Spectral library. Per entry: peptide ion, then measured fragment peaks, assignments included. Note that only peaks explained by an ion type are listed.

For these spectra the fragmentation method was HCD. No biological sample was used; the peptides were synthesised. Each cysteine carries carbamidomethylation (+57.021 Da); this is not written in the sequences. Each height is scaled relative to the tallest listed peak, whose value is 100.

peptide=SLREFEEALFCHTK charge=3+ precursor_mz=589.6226
102.054 4 imm(E)
120.081 20 imm(F)
129.101 4 y(1)-H2O
147.113 7 y(1)
173.128 8 a(2)
201.123 5 b(2)
248.160 11 y(2)
346.663 23 y(5)^2+
372.687 4 b(6)-H2O^2+
381.692 11 b(6)^2+
385.220 10 y(3)
403.205 25 y(6)^2+
437.210 6 b(7)-H2O^2+
438.723 19 y(7)^2+
446.214 23 b(7)^2+
472.724 6 b(8)-H2O^2+
481.731 23 b(8)^2+
486.264 4 b(4)
494.239 7 y(8)-H2O^2+
503.247 6 y(8)^2+
538.275 6 b(9)^2+
545.249 38 y(4)
562.263 4 int REFE
583.618 33 prec-H2O^3+
633.338 12 b(5)
674.302 7 y(5)-H2O
692.318 100 y(5)
734.380 4 a(6)
760.358 5 b(12)^2+
762.379 32 b(6)
805.401 44 y(6)
876.439 22 y(7)
891.421 43 b(7)
934.465 4 a(8)
944.443 4 b(8)-H2O
962.457 68 b(8)
1005.483 8 y(8)
1075.545 21 b(9)
Posterior probability: 99%

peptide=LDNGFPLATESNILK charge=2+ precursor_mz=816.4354
120.081 7 imm(F)
129.102 3 y(1)-H2O
147.113 3 y(1)
172.071 6 int NG
183.149 5 int PL-CO
201.123 3 a(2)
211.144 4 int PL
229.118 6 b(2)
230.077 3 int DN
260.196 4 y(2)
282.180 4 int PLA
287.098 12 int DNG
319.140 11 int NGF
343.161 3 b(3)
382.170 3 b(4)-H2O
383.152 2 b(4)-NH3
400.182 10 b(4)
434.166 4 int DNGF
487.322 3 y(4)
519.256 14 a(5)
530.225 5 b(5)-NH3
543.314 8 y(10)^2+
547.250 4 b(5)
574.357 8 y(5)
703.398 5 y(6)
804.447 11 y(7)
875.483 16 y(8)
988.570 7 y(9)
1067.610 4 y(10)-H2O
1068.605 4 y(10)-H2O isotope
1085.619 100 y(10)
1232.696 3 y(11)
1289.714 3 y(12)
Posterior probability: 99%

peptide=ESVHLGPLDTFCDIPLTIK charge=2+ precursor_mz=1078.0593
110.071 100 imm(H)
120.081 14 imm(F)
129.102 15 y(1)-H2O
130.087 10 y(1)-NH3
133.044 8 imm(C(cam))
147.113 32 y(1)
183.149 27 int PL-CO
187.144 13 int LT-CO
211.144 33 int PL
215.138 8 int LT
217.081 6 b(2)
223.155 14 int HL-CO
237.134 9 int VH
251.150 22 int HL
260.197 18 y(2)
268.165 10 int LGP
276.064 15 int CD
294.181 42 int PLT-H2O
298.139 6 b(3)-H2O
312.192 45 int PLT
324.165 6 int SVH
326.170 16 int PLD
361.244 36 y(3)
383.191 11 int GPLD
423.133 13 int FCD
425.214 40 a(4)
425.276 10 int IPLT
435.199 36 b(4)-H2O
453.209 85 b(4)
524.182 10 int DTFC
538.298 21 a(5)
548.285 14 b(5)-H2O
553.372 10 y(5)-H2O
566.293 30 b(5)
571.381 92 y(5)
605.304 12 b(6)-H2O
623.317 14 b(6)
684.466 16 y(6)
833.453 8 b(8)
930.469 6 b(9)-H2O
948.484 15 b(9)
959.525 6 y(8)
1031.519 9 b(10)-H2O
1453.637 13 b(13)-H2O
1471.660 25 b(13)
1584.729 6 b(14)
1585.740 6 b(14) isotope
1589.813 6 y(14)
Posterior probability: 99%

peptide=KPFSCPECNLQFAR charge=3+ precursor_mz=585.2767
120.081 12 imm(F)
133.043 23 imm(C(cam))
175.119 27 y(1)
199.108 11 int PE-CO
226.154 12 b(2)
227.102 31 int PE
242.150 5 int LQ
246.156 15 y(2)
275.081 9 int CN
332.158 4 int PFS
355.211 8 b(3)-H2O
373.224 12 b(3)
376.201 5 y(3)-NH3
387.134 8 int CPE
388.165 10 int CNL
393.224 67 y(3)
423.693 6 b(7)^2+
442.246 5 b(4)-H2O
460.256 10 b(4)
492.188 10 int PFSC
501.174 4 int PECN
503.272 10 y(4)-H2O
504.261 17 y(4)-NH3
521.283 100 y(4)
559.261 7 y(9)-NH3^2+
567.772 6 y(9)^2+
568.276 7 y(9)^2+ isotope
602.275 12 b(5)-H2O
603.263 6 b(5)-NH3
614.260 5 int PECNL
620.285 85 b(5)
634.367 41 y(5)
731.384 11 y(6)-NH3
748.409 44 y(6)
846.380 29 b(7)
891.415 15 y(7)-NH3
908.440 45 y(7)
1006.408 7 b(8)
1020.455 6 y(8)-NH3
1103.435 6 b(9)-NH3
1120.456 15 b(9)
Posterior probability: 99%